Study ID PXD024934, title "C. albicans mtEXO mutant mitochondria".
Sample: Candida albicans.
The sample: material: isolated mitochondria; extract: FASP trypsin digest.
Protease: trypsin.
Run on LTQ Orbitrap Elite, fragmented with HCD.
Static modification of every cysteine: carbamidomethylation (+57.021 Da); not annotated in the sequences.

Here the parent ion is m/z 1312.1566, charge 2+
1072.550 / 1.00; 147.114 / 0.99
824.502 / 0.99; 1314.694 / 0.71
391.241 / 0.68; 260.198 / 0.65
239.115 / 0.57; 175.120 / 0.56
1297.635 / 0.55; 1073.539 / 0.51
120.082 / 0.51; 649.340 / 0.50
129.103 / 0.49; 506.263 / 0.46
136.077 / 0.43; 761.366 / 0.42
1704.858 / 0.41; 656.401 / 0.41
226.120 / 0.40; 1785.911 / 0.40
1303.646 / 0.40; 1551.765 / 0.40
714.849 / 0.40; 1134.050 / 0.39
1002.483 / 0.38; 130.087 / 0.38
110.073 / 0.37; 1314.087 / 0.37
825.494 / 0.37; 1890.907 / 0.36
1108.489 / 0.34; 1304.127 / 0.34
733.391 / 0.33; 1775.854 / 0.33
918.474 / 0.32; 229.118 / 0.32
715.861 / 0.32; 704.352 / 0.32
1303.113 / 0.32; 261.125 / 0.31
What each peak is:
120.082  Imm-F
129.103  y(1)-H2O
130.087  y(1)-NH3
136.077  Imm-Y
147.114  y(1)
226.120  PQ internal
229.118  b(2)
260.198  y(2)
391.241  y(3)
506.263  y(4)
649.340  b(11)++
704.352  PQMYLA internal
714.849  b(12)++
733.391  y(6)
761.366  b(6)
1072.550  b(9)
1297.635  b(11)
1303.646  p-NH3++
1551.765  y(13)
1704.858  b(14)
1775.854  b(15)
1890.907  b(16)
Sequences that fit:
1) VEFNDRPLTPQMYLAN(deam)NIDMLK, probability 0.90
Modifications: deamidation on N16
Chemical formula: C116H183N29O36S2
Mass error: +6.3 ppm
Backbone bonds with an ion: 12 of 21
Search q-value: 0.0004
Protein match: dynamin GTPase (MGM1, Q5AFB7)
Taxon: Candida albicans
Measured neutral mass: 2622.299 Da